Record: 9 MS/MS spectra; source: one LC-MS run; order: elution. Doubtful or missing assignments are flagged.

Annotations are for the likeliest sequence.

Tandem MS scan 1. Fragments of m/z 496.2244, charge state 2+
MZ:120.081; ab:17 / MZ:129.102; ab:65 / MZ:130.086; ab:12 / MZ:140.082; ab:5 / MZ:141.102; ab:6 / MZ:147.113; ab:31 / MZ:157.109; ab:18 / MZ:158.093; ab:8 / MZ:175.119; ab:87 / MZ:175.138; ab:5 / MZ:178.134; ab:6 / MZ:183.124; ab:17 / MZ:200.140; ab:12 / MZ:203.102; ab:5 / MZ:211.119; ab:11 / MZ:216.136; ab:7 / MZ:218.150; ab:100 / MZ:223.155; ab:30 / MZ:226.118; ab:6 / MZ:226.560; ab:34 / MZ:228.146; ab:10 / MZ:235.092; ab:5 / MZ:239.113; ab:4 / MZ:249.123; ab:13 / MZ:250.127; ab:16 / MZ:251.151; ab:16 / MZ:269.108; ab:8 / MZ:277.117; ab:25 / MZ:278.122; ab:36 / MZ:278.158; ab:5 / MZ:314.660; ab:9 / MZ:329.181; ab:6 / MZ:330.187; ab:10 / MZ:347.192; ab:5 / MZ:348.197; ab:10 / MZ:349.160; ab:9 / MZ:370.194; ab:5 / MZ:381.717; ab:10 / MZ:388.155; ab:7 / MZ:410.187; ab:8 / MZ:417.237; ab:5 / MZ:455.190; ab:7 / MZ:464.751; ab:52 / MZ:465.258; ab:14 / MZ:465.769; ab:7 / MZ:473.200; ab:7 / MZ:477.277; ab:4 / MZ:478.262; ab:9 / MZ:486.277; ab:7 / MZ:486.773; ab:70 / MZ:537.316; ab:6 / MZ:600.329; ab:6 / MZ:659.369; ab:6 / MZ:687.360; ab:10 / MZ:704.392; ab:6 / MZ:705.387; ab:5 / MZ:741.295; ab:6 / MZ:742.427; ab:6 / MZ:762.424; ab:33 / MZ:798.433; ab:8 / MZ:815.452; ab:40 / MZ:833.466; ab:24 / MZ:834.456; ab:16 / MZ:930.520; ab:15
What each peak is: none
Proposed peptide: not identified
Measured neutral mass: 990.434 Da

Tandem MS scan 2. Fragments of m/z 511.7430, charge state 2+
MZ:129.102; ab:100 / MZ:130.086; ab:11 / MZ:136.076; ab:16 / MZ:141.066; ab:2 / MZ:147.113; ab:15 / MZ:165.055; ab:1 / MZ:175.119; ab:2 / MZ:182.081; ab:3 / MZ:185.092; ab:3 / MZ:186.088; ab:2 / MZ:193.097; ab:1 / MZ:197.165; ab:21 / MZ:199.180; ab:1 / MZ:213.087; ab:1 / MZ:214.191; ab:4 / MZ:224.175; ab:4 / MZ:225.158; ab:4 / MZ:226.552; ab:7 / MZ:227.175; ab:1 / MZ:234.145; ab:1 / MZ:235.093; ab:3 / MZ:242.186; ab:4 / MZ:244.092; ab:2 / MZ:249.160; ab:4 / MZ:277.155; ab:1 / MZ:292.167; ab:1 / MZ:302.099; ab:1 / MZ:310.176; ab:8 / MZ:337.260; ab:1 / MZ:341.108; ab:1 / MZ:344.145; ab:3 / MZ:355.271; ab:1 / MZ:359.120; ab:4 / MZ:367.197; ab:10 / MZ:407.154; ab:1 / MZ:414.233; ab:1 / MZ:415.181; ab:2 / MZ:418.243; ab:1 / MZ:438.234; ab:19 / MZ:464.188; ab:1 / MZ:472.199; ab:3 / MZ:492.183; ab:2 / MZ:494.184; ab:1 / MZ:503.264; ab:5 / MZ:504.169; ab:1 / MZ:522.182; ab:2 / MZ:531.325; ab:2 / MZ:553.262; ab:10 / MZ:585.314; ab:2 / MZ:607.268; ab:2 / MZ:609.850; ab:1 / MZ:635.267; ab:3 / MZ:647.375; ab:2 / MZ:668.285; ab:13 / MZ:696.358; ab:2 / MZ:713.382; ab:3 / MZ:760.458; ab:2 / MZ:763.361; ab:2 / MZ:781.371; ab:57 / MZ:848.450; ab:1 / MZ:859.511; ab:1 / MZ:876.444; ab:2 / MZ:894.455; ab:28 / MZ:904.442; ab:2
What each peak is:
182.081	y1
696.358	y6
213.087	b2
185.092	a2
136.076	imm Y
Proposed peptide: DPNTGEKVY (long shot, 30%) or other (likely, 70%)
Measured neutral mass: 1021.471 Da

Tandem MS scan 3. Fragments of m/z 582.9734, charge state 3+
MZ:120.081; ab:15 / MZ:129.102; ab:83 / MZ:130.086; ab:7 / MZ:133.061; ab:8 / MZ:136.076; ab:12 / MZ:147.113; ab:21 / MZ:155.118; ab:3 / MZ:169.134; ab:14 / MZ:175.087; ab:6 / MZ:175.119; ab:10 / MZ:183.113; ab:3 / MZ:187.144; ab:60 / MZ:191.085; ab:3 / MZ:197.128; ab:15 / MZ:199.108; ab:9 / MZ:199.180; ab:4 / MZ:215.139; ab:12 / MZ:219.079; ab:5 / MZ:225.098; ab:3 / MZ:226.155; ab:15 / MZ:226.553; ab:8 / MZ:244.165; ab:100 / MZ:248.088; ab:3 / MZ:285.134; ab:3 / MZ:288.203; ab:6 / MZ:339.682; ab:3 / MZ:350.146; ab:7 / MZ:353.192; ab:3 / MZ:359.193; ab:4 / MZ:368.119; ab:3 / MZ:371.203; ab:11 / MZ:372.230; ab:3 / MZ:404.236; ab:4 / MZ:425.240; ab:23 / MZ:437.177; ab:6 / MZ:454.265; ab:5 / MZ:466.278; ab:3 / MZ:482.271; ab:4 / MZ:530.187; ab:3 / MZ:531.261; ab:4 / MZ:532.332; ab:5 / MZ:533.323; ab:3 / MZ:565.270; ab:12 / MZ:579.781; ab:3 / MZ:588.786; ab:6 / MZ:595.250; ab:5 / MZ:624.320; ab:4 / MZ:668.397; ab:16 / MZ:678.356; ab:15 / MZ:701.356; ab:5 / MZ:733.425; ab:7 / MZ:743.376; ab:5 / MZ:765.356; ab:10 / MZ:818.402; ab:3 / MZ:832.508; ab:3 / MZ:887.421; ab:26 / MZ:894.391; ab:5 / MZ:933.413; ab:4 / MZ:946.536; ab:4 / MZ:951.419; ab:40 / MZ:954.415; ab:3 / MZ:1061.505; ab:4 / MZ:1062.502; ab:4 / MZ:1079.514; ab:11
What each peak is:
147.113	y1
244.165	y2
359.193	y3
668.397	y6
1079.514	b9
588.786	b10^2+
129.102	y1-H2O
130.086	y1-NH3
226.155	y2-H2O
454.265	y4-H2O
183.113	b2-NH3
120.081	b3-H2O^2+
1061.505	b9-H2O
531.261	b9-H2O^2+
579.781	b10-H2O^2+
743.376	b13-H2O^2+
425.240	int PVID
1062.502	b9-H2O 13C
Proposed peptide: KAGFKW(ox)DTEPVIDPK (likely, 70%) or other (long shot, 30%)
Measured neutral mass: 1745.898 Da

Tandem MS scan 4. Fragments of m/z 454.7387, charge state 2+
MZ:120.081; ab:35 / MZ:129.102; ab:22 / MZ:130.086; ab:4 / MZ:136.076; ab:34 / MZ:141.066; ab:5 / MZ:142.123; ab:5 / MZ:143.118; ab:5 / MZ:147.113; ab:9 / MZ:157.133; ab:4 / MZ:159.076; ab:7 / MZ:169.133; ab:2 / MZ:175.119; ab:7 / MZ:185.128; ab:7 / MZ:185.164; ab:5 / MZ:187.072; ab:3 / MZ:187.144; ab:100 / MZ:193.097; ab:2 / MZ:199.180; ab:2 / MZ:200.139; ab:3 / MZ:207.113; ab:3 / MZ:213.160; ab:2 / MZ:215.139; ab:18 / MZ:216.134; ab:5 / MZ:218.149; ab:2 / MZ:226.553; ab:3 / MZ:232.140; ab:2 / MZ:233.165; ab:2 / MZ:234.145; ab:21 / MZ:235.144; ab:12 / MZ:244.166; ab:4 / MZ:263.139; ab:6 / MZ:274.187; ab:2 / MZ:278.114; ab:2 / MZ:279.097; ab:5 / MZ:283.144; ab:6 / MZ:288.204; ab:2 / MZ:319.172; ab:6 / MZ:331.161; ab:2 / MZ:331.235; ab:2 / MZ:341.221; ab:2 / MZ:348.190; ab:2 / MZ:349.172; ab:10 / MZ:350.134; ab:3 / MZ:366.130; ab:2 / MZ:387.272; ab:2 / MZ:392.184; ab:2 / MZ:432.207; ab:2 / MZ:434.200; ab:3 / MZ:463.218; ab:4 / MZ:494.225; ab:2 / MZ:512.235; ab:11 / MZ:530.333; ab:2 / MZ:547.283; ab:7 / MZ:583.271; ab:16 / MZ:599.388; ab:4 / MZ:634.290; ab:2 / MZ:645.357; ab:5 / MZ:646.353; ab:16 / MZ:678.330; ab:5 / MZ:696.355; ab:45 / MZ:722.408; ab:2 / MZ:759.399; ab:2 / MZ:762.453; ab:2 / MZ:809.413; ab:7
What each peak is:
147.113	y1
218.149	y2
331.235	y3
722.408	y6
187.072	b2
129.102	y1-H2O
130.086	y1-NH3
200.139	y2-H2O
159.076	a2
136.076	imm Y
Proposed peptide: GEDYIIAK (toss-up, 60%) or other (toss-up, 40%)
Measured neutral mass: 907.463 Da

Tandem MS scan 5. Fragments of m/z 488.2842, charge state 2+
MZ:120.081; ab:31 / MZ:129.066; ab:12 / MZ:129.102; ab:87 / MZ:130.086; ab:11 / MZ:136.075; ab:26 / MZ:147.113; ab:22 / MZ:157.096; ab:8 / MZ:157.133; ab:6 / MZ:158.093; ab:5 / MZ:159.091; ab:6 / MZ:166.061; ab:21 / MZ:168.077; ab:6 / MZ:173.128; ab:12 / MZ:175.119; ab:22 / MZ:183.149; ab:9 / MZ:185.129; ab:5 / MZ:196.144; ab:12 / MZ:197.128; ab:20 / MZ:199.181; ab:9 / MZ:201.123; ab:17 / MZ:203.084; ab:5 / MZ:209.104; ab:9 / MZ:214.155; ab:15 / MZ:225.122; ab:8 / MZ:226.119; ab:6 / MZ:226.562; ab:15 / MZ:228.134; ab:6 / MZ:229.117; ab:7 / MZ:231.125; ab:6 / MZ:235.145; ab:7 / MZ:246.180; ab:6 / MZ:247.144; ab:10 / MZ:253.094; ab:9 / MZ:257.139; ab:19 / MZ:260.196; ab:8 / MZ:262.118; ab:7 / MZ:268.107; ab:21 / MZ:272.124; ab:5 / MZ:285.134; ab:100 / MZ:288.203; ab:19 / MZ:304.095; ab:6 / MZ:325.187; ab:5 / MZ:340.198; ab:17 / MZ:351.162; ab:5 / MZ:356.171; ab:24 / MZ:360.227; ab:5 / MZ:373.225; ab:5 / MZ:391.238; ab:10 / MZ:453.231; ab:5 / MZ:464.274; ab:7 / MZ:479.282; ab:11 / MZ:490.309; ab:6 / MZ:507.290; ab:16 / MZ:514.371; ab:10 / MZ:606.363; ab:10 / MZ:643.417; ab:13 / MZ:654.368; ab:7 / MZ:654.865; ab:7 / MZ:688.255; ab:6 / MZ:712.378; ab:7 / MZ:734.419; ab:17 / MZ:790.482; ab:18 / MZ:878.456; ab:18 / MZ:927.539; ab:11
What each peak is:
147.113	y1
246.180	y2
360.227	y3
507.290	y4
606.363	y5
734.419	y7
129.102	y1-H2O
130.086	y1-NH3
225.122	b2-NH3
712.378	b7-H2O
214.155	a2
479.282	prec-H2O^2+
120.081	imm F
Proposed peptide: QLGAVFNVK (very likely, 95%)
Bond coverage: 6 of 8
Measured neutral mass: 974.554 Da
Termini: one end was not made by the enzyme

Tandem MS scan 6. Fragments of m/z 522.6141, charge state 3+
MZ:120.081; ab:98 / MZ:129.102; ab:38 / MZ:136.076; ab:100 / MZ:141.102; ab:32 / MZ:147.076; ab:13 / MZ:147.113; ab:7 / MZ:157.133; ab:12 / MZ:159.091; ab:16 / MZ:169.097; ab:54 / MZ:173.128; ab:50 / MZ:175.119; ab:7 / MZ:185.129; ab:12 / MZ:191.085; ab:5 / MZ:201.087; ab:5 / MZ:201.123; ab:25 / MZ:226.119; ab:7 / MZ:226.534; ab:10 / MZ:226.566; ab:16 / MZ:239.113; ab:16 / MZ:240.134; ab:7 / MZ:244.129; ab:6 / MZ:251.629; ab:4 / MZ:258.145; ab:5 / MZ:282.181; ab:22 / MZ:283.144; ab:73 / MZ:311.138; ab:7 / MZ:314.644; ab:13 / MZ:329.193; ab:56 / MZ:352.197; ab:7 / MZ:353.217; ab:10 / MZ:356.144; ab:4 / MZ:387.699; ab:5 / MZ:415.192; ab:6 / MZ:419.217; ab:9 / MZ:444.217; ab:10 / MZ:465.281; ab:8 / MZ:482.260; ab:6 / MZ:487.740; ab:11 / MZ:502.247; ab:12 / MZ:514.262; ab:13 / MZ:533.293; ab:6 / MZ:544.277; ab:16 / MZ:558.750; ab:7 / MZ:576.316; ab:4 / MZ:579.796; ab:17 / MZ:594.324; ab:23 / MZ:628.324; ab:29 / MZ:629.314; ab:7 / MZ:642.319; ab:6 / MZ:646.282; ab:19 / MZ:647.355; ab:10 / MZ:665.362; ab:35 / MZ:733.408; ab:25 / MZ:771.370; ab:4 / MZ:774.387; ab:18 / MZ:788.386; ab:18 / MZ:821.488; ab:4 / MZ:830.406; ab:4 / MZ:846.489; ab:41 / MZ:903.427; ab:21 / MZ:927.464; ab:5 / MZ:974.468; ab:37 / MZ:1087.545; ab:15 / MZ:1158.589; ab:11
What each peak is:
147.076	y2
788.386	y8
239.113	b2
352.197	b3
465.281	b4
594.324	b5
665.362	b6
771.370	y8-NH3
576.316	b5-H2O
647.355	b6-H2O
Proposed peptide: HTILEAIGNDKVQGA (very likely, 90%)
Bond coverage: 7 of 14
Measured neutral mass: 1564.820 Da
Termini: one end was not made by the enzyme

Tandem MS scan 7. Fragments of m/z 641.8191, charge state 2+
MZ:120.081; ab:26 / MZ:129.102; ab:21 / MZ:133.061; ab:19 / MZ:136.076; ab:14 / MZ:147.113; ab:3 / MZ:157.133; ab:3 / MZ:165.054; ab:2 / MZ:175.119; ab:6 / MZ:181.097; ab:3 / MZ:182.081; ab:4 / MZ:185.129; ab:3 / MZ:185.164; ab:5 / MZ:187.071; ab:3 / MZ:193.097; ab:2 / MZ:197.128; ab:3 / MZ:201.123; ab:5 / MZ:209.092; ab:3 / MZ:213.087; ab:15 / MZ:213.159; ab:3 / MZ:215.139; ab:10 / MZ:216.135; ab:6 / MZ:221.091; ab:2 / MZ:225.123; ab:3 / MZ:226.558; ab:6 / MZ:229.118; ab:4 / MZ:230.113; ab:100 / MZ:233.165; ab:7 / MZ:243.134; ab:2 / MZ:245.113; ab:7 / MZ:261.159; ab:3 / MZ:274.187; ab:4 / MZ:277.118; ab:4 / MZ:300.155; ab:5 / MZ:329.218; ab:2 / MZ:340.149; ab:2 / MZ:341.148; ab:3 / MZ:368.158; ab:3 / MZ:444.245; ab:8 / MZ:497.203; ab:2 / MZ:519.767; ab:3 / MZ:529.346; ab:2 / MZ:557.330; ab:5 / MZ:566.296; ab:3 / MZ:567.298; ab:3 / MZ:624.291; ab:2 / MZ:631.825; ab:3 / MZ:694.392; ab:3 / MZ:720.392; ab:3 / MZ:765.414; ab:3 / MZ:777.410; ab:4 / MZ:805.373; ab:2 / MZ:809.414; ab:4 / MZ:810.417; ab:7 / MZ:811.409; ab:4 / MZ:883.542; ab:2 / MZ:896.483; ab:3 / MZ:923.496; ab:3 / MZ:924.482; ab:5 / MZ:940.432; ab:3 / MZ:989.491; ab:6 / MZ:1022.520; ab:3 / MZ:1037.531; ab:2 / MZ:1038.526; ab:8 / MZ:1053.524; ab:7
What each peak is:
133.061	y1
230.113	y2
216.135	b2
329.218	b3
444.245	b4
557.330	b5
720.392	b6
777.410	b7
924.482	b8
1053.524	b9
213.087	y2-NH3
341.148	y3-H2O
896.483	a8
193.097	int YG-CO
201.123	int LD-CO
221.091	int YG
229.118	int LD
277.118	int FE
368.158	int YGF
497.203	int YGFE
120.081	imm F
136.076	imm Y
Proposed peptide: SKLDIYGFEPN (near certain, 99%)
Bond coverage: 9 of 10
Measured neutral mass: 1281.624 Da
Termini: one end was not made by the enzyme

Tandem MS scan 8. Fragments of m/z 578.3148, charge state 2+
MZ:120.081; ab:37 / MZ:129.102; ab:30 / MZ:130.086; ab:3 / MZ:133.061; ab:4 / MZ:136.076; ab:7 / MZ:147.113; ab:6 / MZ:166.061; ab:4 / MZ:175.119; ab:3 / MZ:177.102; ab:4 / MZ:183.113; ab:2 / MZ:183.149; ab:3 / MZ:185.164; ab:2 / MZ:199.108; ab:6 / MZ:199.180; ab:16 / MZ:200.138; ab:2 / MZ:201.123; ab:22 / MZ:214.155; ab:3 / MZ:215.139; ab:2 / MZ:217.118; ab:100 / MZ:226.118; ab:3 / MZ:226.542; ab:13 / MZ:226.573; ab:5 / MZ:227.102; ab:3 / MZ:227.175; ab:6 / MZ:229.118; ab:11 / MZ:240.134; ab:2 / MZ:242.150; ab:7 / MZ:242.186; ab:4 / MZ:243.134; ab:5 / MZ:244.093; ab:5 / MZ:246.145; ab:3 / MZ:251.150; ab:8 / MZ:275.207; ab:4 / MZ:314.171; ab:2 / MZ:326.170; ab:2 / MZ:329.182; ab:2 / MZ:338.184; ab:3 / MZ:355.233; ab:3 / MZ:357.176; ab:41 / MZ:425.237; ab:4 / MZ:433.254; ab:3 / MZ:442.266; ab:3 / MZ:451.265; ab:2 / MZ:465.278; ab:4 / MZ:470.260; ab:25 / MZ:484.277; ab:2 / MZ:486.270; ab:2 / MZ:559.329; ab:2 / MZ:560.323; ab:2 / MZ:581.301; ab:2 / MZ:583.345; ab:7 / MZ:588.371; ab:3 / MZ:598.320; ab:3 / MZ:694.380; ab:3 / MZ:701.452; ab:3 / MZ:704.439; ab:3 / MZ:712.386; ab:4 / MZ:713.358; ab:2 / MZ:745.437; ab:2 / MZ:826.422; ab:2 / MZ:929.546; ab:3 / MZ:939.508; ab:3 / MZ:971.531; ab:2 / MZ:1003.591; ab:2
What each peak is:
217.118	y2
229.118	b2
357.176	b3
470.260	b4
583.345	b5
712.386	b6
826.422	b7
939.508	b8
199.108	y2-H2O
694.380	b6-H2O
201.123	a2
329.182	a3
442.266	a4
199.180	int II-CO
214.155	int IQ-CO
215.139	int IE-CO
227.175	int II
242.150	int IQ
243.134	int IE
244.093	int EN
355.233	int IQI
484.277	int QIIE
Proposed peptide: DIQIIENIPT (near certain, 99%)
Bond coverage: 7 of 9
Measured neutral mass: 1154.615 Da
Termini: one end was not made by the enzyme

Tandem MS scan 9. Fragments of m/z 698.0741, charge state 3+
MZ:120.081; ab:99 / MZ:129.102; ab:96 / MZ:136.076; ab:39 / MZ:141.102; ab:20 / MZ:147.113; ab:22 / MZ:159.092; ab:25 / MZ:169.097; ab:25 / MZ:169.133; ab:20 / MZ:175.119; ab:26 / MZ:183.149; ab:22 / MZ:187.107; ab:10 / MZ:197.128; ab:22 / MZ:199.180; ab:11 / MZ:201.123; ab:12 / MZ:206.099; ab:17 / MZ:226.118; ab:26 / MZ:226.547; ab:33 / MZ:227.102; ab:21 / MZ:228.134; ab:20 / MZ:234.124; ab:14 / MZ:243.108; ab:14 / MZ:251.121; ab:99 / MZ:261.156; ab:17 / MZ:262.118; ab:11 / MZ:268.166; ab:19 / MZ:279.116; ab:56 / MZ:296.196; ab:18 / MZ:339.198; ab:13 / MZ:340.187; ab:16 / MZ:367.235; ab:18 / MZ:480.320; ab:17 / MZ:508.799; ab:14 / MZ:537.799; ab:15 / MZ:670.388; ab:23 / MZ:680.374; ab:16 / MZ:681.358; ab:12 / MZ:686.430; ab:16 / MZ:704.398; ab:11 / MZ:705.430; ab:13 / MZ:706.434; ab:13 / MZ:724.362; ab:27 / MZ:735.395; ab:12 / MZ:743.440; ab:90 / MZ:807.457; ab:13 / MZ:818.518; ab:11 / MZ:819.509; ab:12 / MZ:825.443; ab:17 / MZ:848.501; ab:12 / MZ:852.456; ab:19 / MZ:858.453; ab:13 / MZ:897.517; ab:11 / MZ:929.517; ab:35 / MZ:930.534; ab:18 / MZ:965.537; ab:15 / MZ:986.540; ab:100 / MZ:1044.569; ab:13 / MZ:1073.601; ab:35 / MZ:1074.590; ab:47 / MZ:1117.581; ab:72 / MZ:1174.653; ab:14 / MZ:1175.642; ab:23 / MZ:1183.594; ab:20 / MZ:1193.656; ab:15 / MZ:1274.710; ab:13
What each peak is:
147.113	y1
848.501	y7
1074.590	y9
537.799	y9^2+
1175.642	y10
1274.710	y11
169.097	b2
268.166	b3
367.235	b4
480.320	b5
705.430	b7
818.518	b8
129.102	y1-H2O
141.102	a2
Proposed peptide: APVVLPQIVTPELTN(deam)MLKK (likely, 80%) or other (long shot, 20%)
Measured neutral mass: 2091.200 Da

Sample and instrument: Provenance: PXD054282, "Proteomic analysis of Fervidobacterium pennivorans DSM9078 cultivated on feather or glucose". Sample organism: Fervidobacterium pennivorans DSM 9078. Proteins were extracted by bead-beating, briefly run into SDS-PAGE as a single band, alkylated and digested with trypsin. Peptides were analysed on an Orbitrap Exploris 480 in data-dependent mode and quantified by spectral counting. Digestion was done with trypsin. Data were collected on Orbitrap Exploris 480.